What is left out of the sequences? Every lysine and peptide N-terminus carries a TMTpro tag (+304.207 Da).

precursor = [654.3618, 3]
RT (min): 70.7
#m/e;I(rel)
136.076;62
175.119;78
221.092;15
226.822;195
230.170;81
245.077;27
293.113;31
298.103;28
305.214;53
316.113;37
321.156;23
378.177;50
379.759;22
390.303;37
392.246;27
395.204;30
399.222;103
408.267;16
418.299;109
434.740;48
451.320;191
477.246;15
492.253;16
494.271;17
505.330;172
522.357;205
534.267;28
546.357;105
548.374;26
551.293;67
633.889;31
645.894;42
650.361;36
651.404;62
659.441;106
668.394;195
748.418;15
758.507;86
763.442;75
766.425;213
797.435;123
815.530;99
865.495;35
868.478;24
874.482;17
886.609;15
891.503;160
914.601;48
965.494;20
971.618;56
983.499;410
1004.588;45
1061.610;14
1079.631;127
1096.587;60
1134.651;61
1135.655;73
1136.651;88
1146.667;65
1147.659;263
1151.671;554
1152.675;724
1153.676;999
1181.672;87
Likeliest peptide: SLYEADLVDEAK
ID confidence: secure, 99%
Modified residues: only the fixed ones
Monoisotopic mass: 1960.0650 Da
Mass error: -0.7 ppm
Bond coverage: 11 of 11
Order taken from the database: none
Peak annotations:
- 983.50: b6
- 766.43: y4
- 522.36: y2
- 668.39: b3
- 451.32: y1
- 505.33: b2
- 797.44: b4
- 399.22: internal-ADLV
- 651.40: y3
- 136.08: imm. Y
- 1096.59: b7
- 305.21: cleaved tag
- 316.11: internal-EAD
- 865.50: y5
- 298.10: internal-EAD-H2O
- 392.25: b1
- 868.48: b5
- 965.49: b6-H2O
- 748.42: y4-H2O
Another precursor seems to contribute: LQLVGVGYR, 2+, precursor 654.90. Ions: y1 175.12, y3 395.20, y4 494.27, b2 546.36, y5 551.29, y6 650.36, b3 659.44, b4 758.51, y7 763.44, b5 815.53, y8 891.50, b6 914.60, b7 971.62

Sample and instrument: Digestion protease: trypsin. Acquisition was done on Orbitrap Fusion Lumos.